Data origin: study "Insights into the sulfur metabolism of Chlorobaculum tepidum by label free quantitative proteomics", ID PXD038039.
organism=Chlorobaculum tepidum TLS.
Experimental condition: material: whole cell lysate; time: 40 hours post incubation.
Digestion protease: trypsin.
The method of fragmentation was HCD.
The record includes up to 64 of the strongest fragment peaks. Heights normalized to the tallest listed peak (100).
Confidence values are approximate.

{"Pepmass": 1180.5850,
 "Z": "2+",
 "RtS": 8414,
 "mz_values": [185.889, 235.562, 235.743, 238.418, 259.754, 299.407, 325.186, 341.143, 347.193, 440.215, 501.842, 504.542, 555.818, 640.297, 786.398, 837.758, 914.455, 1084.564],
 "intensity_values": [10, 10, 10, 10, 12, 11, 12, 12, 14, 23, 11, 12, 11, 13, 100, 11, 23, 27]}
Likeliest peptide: ATETLDAGEFAGIGLGAPGAVDAEK
How sure: low, 60%
Also possible: none close
Neutral mass: 2359.155 Da
Matched peaks:
786.398	y8
1084.564	y12
440.215	int PGAVD
914.455	y10
347.193	y3
325.186	int PGAV